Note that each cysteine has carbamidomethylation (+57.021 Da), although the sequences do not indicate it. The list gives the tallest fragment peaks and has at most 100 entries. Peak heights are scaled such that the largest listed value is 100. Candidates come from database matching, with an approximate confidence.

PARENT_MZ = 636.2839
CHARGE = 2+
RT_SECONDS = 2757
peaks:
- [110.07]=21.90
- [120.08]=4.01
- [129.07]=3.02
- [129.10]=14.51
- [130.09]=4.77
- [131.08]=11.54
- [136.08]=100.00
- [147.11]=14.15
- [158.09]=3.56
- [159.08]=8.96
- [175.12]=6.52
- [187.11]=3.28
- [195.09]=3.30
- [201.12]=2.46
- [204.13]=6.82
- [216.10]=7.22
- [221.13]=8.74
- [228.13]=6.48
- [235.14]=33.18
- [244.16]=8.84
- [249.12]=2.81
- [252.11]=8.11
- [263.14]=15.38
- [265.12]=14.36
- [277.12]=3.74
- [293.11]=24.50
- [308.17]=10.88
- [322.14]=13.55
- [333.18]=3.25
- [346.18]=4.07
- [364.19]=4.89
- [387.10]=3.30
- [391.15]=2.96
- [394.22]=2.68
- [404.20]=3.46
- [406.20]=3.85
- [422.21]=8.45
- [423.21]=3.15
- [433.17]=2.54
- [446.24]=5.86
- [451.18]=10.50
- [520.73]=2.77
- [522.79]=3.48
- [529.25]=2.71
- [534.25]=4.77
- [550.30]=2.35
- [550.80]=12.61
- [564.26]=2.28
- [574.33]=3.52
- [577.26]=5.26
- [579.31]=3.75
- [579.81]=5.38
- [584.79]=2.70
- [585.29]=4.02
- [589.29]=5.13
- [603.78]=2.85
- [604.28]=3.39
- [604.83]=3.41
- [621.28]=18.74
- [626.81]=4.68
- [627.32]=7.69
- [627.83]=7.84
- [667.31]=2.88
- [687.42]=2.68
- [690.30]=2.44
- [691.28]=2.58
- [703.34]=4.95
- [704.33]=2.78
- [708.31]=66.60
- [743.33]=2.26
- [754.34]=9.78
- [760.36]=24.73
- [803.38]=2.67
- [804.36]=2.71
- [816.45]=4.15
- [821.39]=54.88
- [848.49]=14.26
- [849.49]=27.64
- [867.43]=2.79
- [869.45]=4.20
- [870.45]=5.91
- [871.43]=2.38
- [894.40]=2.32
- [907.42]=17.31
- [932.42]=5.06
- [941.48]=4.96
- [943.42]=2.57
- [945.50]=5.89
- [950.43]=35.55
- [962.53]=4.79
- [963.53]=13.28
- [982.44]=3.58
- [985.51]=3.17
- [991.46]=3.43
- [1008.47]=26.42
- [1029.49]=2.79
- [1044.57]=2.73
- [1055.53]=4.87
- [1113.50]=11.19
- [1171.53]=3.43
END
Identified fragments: 175.12 [y(1) +R], 534.25 [y(4) +NNM], 621.28 [y(5) +S], 708.31 [y(6) +S], 821.39 [y(7) +L], 950.43 [y(8) +E], 1113.50 [y(9) +Y], 159.08 [b(2) +SA], 322.14 [b(3) +Y], 451.18 [b(4) +E], 564.26 [b(5) +L], 158.09 [y(1)-NH3], 690.30 [y(6)-H2O], 691.28 [y(6)-NH3], 803.38 [y(7)-H2O], 804.36 [y(7)-NH3], 932.42 [y(8)-H2O], 433.17 [b(4)-H2O], 131.08 [a(2)], 406.20 [int YEL], 136.08 [imm. Y]
Assignment: SAYELSSNNMR
How sure: 0.99
PTMs: none | Calculated monoisotopic mass: 1270.5612 Da | Intensity explained: 40% | Bonds covered: 7 of 10 | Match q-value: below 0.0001 | Precursor neutral mass: 1270.553 Da | Order not fixed by the main ion series: S1-A2, N8-M10
Likely interfering peptide: VYTFGNGQAEGK, 2+, precursor 635.81. Ions: 147.11 [y(1)], 204.13 [y(2)], 263.14 [b(2)], 333.18 [y(3)], 589.29 [y(6)], 703.34 [y(7)], 760.36 [y(8)], 907.42 [y(9)], 1008.47 [y(10)], 1171.53 [y(11)]

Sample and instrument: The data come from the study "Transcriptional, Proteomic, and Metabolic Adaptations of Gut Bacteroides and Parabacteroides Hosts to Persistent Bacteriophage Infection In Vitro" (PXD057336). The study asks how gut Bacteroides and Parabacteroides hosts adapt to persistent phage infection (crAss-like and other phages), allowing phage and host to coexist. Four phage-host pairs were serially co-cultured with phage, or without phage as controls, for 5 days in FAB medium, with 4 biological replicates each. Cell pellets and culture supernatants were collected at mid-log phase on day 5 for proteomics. Proteolysis: trypsin. Fragmentation by HCD; spectra measured on Orbitrap Exploris 480.